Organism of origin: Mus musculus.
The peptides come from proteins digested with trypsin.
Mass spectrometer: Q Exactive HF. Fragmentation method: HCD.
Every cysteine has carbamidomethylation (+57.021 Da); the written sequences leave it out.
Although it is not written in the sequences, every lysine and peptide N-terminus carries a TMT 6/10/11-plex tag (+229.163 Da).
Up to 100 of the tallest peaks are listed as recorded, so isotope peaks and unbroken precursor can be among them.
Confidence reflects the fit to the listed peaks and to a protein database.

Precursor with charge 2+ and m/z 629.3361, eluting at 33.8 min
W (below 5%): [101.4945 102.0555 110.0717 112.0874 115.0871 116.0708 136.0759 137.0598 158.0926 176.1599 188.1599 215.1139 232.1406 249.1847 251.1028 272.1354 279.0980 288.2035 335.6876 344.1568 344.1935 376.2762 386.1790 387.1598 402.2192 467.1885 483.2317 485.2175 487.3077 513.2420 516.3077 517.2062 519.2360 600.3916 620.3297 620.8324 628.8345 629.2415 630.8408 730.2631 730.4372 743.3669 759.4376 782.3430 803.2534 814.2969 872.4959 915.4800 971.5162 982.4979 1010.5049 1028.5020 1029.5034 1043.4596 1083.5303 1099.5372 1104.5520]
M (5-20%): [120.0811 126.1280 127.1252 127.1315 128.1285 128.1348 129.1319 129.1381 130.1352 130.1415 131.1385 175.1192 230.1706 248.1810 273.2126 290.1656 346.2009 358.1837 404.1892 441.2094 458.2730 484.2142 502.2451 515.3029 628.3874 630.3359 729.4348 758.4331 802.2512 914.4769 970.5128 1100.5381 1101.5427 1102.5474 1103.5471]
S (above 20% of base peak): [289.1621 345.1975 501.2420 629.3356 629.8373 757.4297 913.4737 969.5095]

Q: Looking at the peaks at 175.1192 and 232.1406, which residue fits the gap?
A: The two peaks differ by 57.0214; this matches glycine (G), residue mass 57.0215.

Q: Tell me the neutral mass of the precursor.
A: 1256.658 Da, calculated as (m/z − 1.00728) × 2.

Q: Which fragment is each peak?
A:
mz,ion
175.1192,y_1 +R
232.1406,y_2 +G
289.1621,y_3 +G
404.1892,y_4 +N[Deamidated]
501.2420,y_5 +P
743.3669,y_7 +LE
913.4737,y_9 +GI
345.1975,b_1 +N[Deamidated]
402.2192,b_2 +G
515.3029,b_3 +I
757.4297,b_5 +LE
969.5095,b_7 +PN[Deamidated]
158.0926,y_1-NH3
215.1139,y_2-NH3
272.1354,y_3-NH3
386.1790,y_4-H2O
387.1598,y_4-NH3
484.2142,y_5-NH3
487.3077,a_3
729.4348,a_5
620.3297,precursor-H2O 2+
629.3356,precursor 2+
102.0555,imm E
112.0874,imm R-NH3
230.1706,cleaved tag
126.1280,tag reporter
127.1252,tag reporter
127.1315,tag reporter
128.1285,tag reporter
128.1348,tag reporter
129.1319,tag reporter
129.1381,tag reporter
130.1352,tag reporter
130.1415,tag reporter
131.1385,tag reporter
290.1656,y_3 isotope
346.2009,b_1 isotope
485.2175,y_5-NH3 isotope
502.2451,y_5 isotope
516.3077,b_3 isotope
620.8324,precursor-H2O 2+ isotope
629.8373,precursor 2+ isotope
630.3359,precursor 2+ 2nd isotope
630.8408,precursor 2+ 3rd isotope
730.4372,a_5 isotope
758.4331,b_5 isotope
759.4376,b_5 2nd isotope
914.4769,y_9 isotope
915.4800,y_9 2nd isotope
970.5128,b_7 isotope
971.5162,b_7 2nd isotope

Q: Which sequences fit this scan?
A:
1. N[Deamidated]GILEPN[Deamidated]GGR (firm)

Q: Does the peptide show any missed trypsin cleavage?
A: Missed cleavages: none.

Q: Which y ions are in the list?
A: y1, y2, y3, y4, y5, y7 and y9.